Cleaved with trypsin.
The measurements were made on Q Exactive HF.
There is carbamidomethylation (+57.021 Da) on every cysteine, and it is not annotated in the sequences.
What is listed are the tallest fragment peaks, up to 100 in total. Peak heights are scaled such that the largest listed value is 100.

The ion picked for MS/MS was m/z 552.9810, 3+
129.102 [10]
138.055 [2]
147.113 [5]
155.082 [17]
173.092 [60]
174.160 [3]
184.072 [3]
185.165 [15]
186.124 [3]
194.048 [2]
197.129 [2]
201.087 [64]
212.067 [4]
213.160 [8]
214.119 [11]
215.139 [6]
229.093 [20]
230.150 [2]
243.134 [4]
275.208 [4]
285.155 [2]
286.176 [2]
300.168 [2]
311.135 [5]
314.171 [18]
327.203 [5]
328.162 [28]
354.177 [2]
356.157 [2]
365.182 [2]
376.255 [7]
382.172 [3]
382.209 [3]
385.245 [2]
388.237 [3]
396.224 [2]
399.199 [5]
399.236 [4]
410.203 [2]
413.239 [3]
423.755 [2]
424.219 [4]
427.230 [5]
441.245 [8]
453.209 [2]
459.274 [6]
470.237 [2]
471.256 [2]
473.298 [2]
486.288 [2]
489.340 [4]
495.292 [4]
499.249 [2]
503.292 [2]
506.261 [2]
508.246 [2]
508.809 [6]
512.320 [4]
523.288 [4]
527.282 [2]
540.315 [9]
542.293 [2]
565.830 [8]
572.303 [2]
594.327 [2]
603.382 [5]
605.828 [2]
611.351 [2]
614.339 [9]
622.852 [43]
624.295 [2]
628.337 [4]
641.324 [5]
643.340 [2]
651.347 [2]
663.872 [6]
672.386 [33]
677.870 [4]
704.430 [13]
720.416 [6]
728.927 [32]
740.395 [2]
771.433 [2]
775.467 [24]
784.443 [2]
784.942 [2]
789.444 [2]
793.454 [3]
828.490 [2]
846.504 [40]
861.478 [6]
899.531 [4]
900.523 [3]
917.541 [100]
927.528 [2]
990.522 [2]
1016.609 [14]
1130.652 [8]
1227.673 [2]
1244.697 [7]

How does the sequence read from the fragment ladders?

The precursor sits at m/z 552.9810 with charge 3+, so the neutral mass is 1655.921 Da.

y series (read from the C-terminus; start 19.018, water plus a proton):
y1 147.113: +128.095 = K
y2 275.208: +128.095 = K
y3 376.255: +101.047 = T
y4 489.340: +113.085 = L/I
y5 603.382: +114.042 = N
y6 704.430: +101.048 = T
y7 775.467: +71.037 = A
y8 846.504: +71.037 = A
y9 917.541: +71.037 = A
y10 1016.609: +99.068 = V
y11 1130.652: +114.043 = N
y12 1244.697: +114.045 = N
MH+ minus the last y ion: 412.23 = a gap, left open

From the N-terminus, the b series, with one proton (1.007) as its origin:
b2 201.087: +200.080 = a gap, perhaps A + E
b3 314.171: +113.084 = L/I
b4 413.239: +99.068 = V
b5 527.282: +114.043 = N
b6 641.324: +114.042 = N
b7 740.395: +99.071 = V

Reading, N- to C-terminus: (200.080 Da)LVNNVAAATNLTKK (unresolved stretches are given as masses). L is written for L/I.

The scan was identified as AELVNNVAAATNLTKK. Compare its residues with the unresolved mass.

200.080 = AE (calculated 200.080)
The whole peptide comes to 1655.921 Da, against 1655.921 measured.

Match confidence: secure, 99%
Identified fragments: y9 917.541 | b2 201.087 | a2 173.092 | y12²⁺ 622.852 | y8 846.504 | y13²⁺ 672.386 | y14²⁺ 728.927 | internal-VNN 328.162 | y7 775.467 | internal-NN 229.093 | b3 314.171 | internal-LV-CO 185.165 | y10 1016.609 | y6 704.430 | internal-VN 214.119 | y1-H2O 129.102 | y12-NH3²⁺ 614.339 | internal-LVNN 441.245 | y11 1130.652 | y11²⁺ 565.830 | internal-LV 213.160 | y12 1244.697 | y3 376.255 | y14-NH3²⁺ 720.416 | y9²⁺ 459.274 | internal-LT 215.139 | y10²⁺ 508.809 | y13-NH3²⁺ 663.872 | y5 603.382 | internal-VNNV 427.230 | b6 641.324 | internal-NNVA 399.199 | y1 147.113 | internal-LVN 327.203 | internal-EL 243.134 | y9-H2O 899.531 | y4 489.340 | y2 275.208 | internal-VN-CO 186.124 | y9-NH3 900.523 | y7²⁺ 388.237 | b4 413.239 | y15²⁺ 793.454 | y8²⁺ 423.755 | internal-LT-H2O 197.129 | internal-TK 230.150 | b6-NH3 624.295 | a4 385.245 | y8-H2O 828.490 | y12-NH3 1227.673 | a3 286.176 | y15-NH3²⁺ 784.942 | b7 740.395 | b5 527.282 | y15-H2O²⁺ 784.443 | internal-NVA 285.155 | y14³⁺ 486.288